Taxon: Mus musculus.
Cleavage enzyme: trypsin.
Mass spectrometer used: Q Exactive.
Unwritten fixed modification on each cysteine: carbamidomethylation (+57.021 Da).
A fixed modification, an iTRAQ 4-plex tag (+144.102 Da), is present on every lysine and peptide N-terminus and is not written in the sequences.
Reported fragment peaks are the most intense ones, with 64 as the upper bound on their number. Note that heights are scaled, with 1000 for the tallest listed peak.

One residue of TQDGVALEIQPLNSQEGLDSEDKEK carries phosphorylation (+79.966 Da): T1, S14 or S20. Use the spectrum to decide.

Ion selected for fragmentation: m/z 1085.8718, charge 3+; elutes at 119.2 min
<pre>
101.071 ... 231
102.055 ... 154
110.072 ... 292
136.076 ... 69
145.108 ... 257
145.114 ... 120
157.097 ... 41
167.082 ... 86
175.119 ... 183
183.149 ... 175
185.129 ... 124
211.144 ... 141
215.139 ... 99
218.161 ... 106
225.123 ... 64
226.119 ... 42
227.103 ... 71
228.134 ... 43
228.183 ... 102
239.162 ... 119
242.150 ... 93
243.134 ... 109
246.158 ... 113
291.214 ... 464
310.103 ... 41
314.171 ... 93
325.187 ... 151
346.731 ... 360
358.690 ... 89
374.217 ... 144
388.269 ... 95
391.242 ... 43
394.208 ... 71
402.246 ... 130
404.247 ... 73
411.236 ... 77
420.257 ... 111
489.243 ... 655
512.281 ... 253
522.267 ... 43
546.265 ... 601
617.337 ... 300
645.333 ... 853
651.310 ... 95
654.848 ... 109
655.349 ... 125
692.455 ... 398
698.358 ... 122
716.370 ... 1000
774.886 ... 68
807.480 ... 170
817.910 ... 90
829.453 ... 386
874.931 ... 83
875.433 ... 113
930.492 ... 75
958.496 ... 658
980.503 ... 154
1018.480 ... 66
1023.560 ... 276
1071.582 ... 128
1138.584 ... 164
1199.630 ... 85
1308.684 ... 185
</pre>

Looking at y6++ at 512.281, y6 at 1023.560 and y9 at 1308.684, the match is with S14, not with S20. The site that agrees with b5 at 645.333, b6 at 716.370 and b8 at 958.496 is S14 and not T1. Modified at S14: TQDGVALEIQPLNS(ph)QEGLDSEDKEK.

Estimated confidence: 99%
Marked peaks:
  101.07 Imm-Q
  102.06 Imm-E
  145.11 whole tag
  157.10 int. GV
  183.15 int. PL-CO
  185.13 int. AL
  211.14 int. PL
  215.14 int. LE-CO
  218.16 a1
  225.12 int. LE-H2O
  226.12 int. QP
  228.13 int. LN
  242.15 int. IQ
  243.13 int. LE
  246.16 b1
  291.21 y1
  314.17 int. ALE
  325.19 int. PLN
  346.73 y3++
  374.22 b2
  402.25 y2-H2O
  404.25 y4++
  420.26 y2
  489.24 b3
  512.28 y6++
  546.27 b4
  617.34 y8-H2O++
  645.33 b5
  654.85 y9++
  655.35 y9++ iso1
  692.46 y3
  698.36 b6-H2O
  716.37 b6
  774.89 y11-NH3++
  807.48 y4
  817.91 y12-H3PO4++
  829.45 b7
  874.93 y13-H3PO4++
  875.43 y13-H3PO4++ iso1
  958.50 b8
  1023.56 y6
  1071.58 b9
  1138.58 y7
  1199.63 b10
  1308.68 y9